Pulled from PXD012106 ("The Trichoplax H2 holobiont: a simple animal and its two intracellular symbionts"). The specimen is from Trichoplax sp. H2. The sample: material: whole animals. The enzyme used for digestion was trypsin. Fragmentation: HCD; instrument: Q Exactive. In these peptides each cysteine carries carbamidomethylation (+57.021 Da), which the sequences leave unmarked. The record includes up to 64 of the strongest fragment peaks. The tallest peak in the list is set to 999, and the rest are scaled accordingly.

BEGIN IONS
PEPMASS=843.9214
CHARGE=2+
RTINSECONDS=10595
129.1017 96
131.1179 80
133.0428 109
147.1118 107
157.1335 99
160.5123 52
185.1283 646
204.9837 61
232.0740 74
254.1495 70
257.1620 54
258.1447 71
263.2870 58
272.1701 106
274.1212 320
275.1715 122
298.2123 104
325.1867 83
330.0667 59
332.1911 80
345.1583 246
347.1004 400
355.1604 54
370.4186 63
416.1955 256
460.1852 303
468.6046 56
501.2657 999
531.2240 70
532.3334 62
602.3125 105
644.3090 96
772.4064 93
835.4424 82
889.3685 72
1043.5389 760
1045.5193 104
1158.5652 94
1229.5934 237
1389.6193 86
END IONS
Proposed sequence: IALCADPSSGLTPEQK
ID confidence: confident
Mods: only the fixed ones
Cleavages seen: 10 of 15
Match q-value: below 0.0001
Protein: Isobutyryl-CoA dehydrogenase, mitochondrial (TRIADDRAFT_33057, B3SC38)
Precursor neutral mass: 1685.828 Da
Interpreted peaks: y1-H2O = 129.1017; immonium C(cam) = 133.0428; y1 = 147.1118; a2 = 157.1335; b2 = 185.1283; int. CA = 232.0740; y2-H2O = 257.1620; y2-NH3 = 258.1447; int. LC = 274.1212; y2 = 275.1715; b3 = 298.2123; int. ALC = 345.1583; int. CAD = 347.1004; int. PEQ = 355.1604; int. ALCA = 416.1955; int. LCAD = 460.1852; y4 = 501.2657; y5 = 602.3125; b6 = 644.3090; y7 = 772.4064; y10 = 1043.5389; y11 = 1158.5652; y12 = 1229.5934; y13 = 1389.6193